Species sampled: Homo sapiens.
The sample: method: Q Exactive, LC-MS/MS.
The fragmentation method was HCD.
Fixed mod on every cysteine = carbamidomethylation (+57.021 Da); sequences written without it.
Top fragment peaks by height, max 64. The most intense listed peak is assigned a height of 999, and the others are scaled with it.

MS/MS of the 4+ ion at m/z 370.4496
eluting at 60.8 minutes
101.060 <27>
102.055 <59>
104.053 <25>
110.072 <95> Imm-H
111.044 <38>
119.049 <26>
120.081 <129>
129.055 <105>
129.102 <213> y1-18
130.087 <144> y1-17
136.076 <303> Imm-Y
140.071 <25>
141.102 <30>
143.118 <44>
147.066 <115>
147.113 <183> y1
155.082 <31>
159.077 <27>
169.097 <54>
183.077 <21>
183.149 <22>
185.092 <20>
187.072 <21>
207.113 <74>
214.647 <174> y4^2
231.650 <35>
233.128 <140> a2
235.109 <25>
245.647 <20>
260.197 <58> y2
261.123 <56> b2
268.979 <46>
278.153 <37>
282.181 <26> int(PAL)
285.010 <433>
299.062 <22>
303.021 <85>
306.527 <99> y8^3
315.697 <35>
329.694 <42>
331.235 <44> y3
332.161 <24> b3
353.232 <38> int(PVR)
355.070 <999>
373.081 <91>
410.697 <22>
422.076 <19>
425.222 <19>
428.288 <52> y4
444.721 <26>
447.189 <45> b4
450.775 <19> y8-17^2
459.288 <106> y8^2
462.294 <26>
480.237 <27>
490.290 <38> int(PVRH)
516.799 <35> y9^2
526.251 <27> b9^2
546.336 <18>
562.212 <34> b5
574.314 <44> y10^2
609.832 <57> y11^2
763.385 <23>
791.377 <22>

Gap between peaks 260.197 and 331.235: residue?
The gap equals 71.038 and corresponds to alanine (A), which has a residue mass of 71.037.

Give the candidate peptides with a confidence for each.
PYADDPVRHPALK, firm

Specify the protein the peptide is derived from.
Sulfite oxidase, mitochondrial (SUOX, P51687), residues 175 to 187.

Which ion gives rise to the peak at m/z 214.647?
That peak, m/z 214.647, is y4^2: the last 4 residues (PALK), charge 2+.

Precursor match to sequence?
Calc. m/z 370.4492, error +1.0 ppm.

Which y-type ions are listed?
y1, y2, y3, y4, y8, y9, y10 and y11.